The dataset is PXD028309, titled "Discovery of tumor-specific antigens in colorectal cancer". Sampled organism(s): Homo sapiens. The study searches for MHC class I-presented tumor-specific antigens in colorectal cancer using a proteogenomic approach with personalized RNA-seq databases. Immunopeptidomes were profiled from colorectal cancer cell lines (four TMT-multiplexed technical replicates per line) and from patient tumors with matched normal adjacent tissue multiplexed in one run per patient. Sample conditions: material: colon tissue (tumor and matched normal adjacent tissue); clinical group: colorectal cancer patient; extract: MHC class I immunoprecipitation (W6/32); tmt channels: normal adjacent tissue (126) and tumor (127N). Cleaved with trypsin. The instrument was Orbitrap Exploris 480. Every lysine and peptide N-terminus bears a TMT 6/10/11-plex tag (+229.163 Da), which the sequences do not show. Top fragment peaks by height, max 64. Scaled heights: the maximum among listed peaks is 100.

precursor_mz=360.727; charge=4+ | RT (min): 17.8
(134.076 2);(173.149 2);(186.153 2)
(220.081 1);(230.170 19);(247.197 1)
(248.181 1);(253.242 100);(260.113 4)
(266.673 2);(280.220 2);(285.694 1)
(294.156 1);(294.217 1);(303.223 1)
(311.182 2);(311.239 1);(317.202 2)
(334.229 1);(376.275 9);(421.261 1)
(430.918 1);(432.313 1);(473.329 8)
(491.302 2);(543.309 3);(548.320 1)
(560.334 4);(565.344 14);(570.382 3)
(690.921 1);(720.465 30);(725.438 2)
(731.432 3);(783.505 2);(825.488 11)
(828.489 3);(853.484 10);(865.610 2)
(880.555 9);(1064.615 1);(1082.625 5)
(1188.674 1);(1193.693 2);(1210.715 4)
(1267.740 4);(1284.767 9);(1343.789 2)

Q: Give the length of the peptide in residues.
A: 9 residues long.

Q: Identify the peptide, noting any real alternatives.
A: SRSPGRPPK
Confidence: 99%
Not ruled out: none

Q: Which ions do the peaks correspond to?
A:
ion	m/z
whole tag	230.170
b6-NH3	853.484
y1	376.275
y6	880.555
y2	473.329
b3	560.334
y3	570.382
b3-NH3	543.309
y5	783.505
b1	317.202
b8	1064.615
y3++	285.694

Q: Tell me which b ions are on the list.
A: b1, b3 and b8.

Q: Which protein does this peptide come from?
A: Delta(14)-sterol reductase LBR (LBR, Q14739), residues 84 to 92.

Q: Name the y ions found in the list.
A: y1, y2, y3, y5 and y6.